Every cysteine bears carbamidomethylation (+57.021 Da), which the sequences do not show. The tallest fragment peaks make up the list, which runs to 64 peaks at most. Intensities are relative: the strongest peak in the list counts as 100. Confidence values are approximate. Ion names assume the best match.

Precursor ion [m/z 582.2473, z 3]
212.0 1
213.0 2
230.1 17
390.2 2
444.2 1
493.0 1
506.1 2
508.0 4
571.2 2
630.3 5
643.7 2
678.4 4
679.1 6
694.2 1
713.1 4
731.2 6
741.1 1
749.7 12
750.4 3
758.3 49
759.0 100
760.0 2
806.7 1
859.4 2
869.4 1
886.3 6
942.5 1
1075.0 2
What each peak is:
- 230.1: y2 +PN
- 390.2: y3 +C
- 731.2: y6 +PDE
- 859.4: y7 +K
- 886.3: b8
- 508.0: b9^2+ +K
- 678.4: b12^2+ +PDE
- 749.7: b13-NH3^2+ or b13-H2O^2+
- 758.3: b13^2+ or y13^2+
Putative peptide: DDKNGPCVKPDECPN
Estimated probability: 90%
Monoisotopic mass: 1743.7192 Da
Bond coverage: 4 of 14
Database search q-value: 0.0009
Protein match: TIL domain-containing protein (NPIL_638311, A0A8X6NP39)
Organism: Nephila pilipes
Neutral mass: 1743.720 Da

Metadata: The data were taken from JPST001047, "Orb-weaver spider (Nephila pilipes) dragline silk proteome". Species of origin: Nephila pilipes. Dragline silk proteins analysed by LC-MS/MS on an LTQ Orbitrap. Experimental condition: material: dragline silk. The protease used was trypsin. Acquired on LTQ Orbitrap. Fragment m/z values are accurate only to about 0.5.